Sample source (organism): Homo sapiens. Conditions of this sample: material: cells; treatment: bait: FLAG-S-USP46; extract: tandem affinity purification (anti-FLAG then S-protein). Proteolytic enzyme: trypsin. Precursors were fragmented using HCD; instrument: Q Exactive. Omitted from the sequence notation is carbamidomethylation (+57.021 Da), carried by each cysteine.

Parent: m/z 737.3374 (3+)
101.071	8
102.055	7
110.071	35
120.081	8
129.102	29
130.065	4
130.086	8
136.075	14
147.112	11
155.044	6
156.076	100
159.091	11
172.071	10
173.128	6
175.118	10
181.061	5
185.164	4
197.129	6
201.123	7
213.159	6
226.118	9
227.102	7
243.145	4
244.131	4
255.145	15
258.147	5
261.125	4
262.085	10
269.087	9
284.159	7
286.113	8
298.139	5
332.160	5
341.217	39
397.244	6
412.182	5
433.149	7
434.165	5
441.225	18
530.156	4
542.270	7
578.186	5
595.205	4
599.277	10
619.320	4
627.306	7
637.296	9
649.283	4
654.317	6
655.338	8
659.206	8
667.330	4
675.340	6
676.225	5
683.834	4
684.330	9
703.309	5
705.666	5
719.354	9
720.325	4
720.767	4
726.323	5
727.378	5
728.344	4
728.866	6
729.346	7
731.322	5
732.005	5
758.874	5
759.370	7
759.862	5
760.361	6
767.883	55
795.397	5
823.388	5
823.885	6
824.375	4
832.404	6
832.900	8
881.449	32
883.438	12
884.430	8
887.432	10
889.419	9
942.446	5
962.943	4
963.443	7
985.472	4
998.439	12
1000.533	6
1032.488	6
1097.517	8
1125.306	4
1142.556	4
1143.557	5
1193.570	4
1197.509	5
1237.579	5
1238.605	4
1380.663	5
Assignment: NGNM[+15.9949]NEPAENNKPELTWVH (99%)
Share of listed intensity explained: 48%
Cleavages seen: 13 of 18
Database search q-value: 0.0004
Precursor neutral mass: 2208.990 Da
Cleavage: one end was not made by the enzyme
Explained peaks: 102.055 imm(E), 110.071 imm(H), 155.044 b2-NH3, 156.076 y1, 159.091 imm(W), 172.071 b2, 227.102 internal EP, 243.145 internal NK, 255.145 y2, 262.085 internal NM[+15.9949], 269.087 b3-NH3, 286.113 b3, 298.139 internal EPA, 412.182 internal NEPA, 433.149 b4, 441.225 y3, 542.270 y4, 619.320 y10 2+, 654.317 internal PAENNK, 659.206 b6-NH3, 683.834 y11 2+, 719.354 y12 2+, 758.874 y13-H2O 2+, 759.370 y13-NH3 2+, 767.883 y13 2+, 823.885 y14-NH3 2+, 832.404 y14 2+, 832.900 y14 2+ 13C, 881.449 y7, 889.419 y15 2+, 962.943 y16 2+, 963.443 y16 2+ 13C